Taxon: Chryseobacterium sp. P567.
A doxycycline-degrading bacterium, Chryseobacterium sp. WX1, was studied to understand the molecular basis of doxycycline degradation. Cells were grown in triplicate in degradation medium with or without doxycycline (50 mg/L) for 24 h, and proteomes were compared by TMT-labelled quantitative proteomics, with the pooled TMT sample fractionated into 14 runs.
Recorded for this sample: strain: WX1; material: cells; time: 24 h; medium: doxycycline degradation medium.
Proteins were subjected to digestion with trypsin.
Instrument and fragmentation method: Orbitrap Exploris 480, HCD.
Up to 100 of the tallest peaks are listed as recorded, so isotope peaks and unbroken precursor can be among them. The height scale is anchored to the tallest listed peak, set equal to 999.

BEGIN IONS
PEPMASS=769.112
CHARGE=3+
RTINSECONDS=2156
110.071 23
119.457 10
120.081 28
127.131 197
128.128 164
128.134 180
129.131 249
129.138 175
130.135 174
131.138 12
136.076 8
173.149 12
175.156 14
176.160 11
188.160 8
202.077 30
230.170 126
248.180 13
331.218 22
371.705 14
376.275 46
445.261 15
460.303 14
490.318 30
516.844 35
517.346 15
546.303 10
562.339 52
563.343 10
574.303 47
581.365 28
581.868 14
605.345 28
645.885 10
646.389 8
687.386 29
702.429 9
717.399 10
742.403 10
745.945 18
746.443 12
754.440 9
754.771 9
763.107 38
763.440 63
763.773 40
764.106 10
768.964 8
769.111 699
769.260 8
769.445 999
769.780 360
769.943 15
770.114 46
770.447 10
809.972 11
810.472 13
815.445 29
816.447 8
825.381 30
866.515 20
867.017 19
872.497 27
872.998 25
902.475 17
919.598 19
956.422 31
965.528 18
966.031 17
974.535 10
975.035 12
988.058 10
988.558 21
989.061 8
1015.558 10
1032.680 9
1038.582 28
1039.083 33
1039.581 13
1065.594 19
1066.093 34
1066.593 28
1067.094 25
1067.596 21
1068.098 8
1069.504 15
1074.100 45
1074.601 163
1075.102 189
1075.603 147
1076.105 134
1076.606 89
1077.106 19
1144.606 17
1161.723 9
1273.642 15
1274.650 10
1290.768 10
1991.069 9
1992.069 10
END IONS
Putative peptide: [TMT6plex]-TNELQSLEELK[TMT6plex]GEK[TMT6plex] (low, 50%) or [TMT6plex]-TNEIQSLEELK[TMT6plex]GEK[TMT6plex] (low, 50%)
I/L variants: identical fragment masses.
Identified fragments for the leading candidate: 127.131 [reporter ion] | 128.128 [reporter ion] | 128.134 [reporter ion] | 129.131 [reporter ion] | 129.138 [reporter ion] | 130.135 [reporter ion] | 131.138 [reporter ion] | 230.170 [intact tag] | 331.218 [b1+] | 376.275 [y1+] | 445.261 [b2+] | 460.303 [y4++] | 516.844 [y5++] | 517.346 [y5++ M+1] | 546.303 [a3+] | 562.339 [y3+] | 563.343 [y3+ M+1] | 574.303 [b3+] | 581.365 [y6++] | 581.868 [y6++ M+1] | 645.885 [y7++] | 646.389 [y7++ M+1] | 687.386 [b4+] | 702.429 [y8++] | 745.945 [y9++] | 746.443 [y9++ M+1] | 763.107 [prec-H2O+++] | 763.440 [prec-NH3+++] | 763.773 [prec-NH3+++ M+1] | 764.106 [prec-NH3+++ M+2] | 769.111 [prec+++] | 769.445 [prec+++ M+1] | 769.780 [prec+++ M+2] | 770.114 [prec+++ M+3] | 809.972 [y10++] | 810.472 [y10++ M+1] | 815.445 [b5+] | 816.447 [b5+ M+1] | 866.515 [y11++] | 867.017 [y11++ M+1] | 872.497 [b11++] | 872.998 [b11++ M+1] | 902.475 [b6+] | 919.598 [y4+] | 965.528 [b13++] | 966.031 [b13++ M+1] | 988.058 [y13++] | 988.558 [y13++ M+1] | 989.061 [y13++ M+2] | 1015.558 [b7+] | 1032.680 [y5+] | 1144.606 [b8+] | 1161.723 [y6+] | 1273.642 [b9+] | 1274.650 [b9+ M+1] | 1290.768 [y7+]